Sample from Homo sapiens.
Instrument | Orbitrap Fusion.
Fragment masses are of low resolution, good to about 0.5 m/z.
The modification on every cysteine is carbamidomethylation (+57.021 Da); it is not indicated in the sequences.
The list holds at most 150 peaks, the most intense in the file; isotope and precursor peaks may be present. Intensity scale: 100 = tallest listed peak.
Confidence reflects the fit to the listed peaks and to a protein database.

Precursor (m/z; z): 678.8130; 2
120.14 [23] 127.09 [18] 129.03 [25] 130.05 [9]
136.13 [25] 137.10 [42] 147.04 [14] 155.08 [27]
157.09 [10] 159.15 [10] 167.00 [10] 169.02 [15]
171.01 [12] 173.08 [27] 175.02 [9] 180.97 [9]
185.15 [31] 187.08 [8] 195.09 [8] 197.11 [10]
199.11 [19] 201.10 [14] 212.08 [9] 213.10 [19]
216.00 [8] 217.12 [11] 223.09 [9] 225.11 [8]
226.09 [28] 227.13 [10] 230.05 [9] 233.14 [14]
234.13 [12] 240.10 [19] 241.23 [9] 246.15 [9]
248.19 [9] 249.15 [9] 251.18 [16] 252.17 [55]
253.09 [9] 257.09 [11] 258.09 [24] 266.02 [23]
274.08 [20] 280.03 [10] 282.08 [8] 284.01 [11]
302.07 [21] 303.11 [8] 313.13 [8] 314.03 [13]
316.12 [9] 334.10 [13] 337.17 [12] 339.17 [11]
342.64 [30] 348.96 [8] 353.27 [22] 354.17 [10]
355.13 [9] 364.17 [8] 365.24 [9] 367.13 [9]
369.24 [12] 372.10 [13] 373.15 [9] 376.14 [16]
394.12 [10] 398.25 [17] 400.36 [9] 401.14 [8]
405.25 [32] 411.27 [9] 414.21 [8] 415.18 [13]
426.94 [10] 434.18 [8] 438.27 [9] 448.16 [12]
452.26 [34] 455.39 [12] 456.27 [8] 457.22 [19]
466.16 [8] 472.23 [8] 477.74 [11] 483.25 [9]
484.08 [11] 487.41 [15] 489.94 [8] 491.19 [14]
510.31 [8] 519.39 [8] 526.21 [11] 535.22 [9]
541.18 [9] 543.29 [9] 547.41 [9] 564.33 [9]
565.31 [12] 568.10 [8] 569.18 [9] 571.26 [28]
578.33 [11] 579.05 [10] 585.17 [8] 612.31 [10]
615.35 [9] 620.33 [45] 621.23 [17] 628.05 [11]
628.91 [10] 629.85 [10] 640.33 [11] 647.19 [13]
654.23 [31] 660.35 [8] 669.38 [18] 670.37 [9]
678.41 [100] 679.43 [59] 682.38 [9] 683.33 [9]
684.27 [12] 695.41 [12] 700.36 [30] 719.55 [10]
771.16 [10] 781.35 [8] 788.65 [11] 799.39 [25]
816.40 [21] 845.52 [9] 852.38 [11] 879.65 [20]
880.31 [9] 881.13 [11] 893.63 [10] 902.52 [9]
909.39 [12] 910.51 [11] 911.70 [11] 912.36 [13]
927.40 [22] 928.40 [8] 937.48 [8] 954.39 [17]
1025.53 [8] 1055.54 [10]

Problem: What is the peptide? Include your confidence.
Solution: GDEQQVESMTPK(+8.01)
P(correct): 0.99
Competing matches: -

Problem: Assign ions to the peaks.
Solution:
mz,ion
155.08,y1 +K(+8.01)
252.17,y2 +P
353.27,y3 +T
571.26,y5 +SM
700.36,y6 +E
799.39,y7 +V
927.40,y8 +Q
1055.54,y9 +Q
173.08,b2 +GD
302.07,b3 +E
137.10,y1-H2O
683.33,y6-NH3
284.01,b3-H2O
541.18,b5-NH3
274.08,a3
928.40,y8 isotope

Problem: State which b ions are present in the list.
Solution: b2 and b3.

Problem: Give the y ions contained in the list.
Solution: y1, y2, y3, y5, y6, y7, y8 and y9.

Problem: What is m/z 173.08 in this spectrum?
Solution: m/z: 173.08 | Ion: b2 | Description: the first 2 residues (GD), charge 1+